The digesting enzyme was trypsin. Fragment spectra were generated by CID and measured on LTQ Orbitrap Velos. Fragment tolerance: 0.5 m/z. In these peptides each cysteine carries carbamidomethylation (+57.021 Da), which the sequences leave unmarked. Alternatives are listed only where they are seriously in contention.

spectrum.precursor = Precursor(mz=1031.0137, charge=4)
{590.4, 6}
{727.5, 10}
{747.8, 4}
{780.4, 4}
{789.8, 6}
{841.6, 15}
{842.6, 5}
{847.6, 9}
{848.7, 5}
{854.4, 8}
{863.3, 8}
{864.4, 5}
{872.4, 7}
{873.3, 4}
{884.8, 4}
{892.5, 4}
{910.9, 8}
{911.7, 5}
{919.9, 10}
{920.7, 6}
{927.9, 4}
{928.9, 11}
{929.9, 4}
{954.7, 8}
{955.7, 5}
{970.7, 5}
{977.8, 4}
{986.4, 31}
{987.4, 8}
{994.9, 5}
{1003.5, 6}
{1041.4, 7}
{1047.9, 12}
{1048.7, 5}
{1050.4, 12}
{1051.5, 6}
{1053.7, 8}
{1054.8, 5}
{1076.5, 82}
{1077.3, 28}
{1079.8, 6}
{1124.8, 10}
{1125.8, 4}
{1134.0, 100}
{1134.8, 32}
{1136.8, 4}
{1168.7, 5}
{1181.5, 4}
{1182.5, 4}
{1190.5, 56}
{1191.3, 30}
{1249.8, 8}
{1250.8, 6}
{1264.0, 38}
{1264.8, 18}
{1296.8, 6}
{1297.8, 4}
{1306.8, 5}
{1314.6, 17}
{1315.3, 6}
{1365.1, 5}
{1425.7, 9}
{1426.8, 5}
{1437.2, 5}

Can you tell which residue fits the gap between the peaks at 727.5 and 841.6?
Here the gap is 114.1, a match for asparagine (N) with its residue mass of 114.0.

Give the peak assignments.
y5	590.4
y6	727.5
y7	841.6
y7 13C	842.6
b8	847.6
b8 13C	848.7
b18^2	928.9
y8	954.7
y8 13C	955.7
b19^2	986.4
y20^2	1047.9
b21^2	1050.4
y9	1053.7
y9 13C	1054.8
y21^2	1076.5
b10	1079.8
y22-H2O^2	1124.8
y22^2	1134.0
b11	1136.8
y23^2	1190.5
b12	1249.8
b12 13C	1250.8
y24^2	1264.0
y11	1296.8
y11 13C	1297.8
b13	1306.8
y25^2	1314.6
y12	1425.7
y12 13C	1426.8

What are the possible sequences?
TELVHGPITMGLGSTTFLDGAPASSAAIEQDVINHAQESR
Confidence: firm

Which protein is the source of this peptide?
Uncharacterized protein YHR097C (YHR097C, P38809), residues 245 to 284.

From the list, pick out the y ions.
y5, y6, y7, y8, y9, y11, y12, y20, y21, y22, y23, y24 and y25.

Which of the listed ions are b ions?
b8, b10, b11, b12, b13, b18, b19 and b21.

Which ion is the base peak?
You are looking at y22^2 at m/z 1134.0, which corresponds to the last 22 residues (DGAPASSAAIEQDVINHAQESR), charge 2+.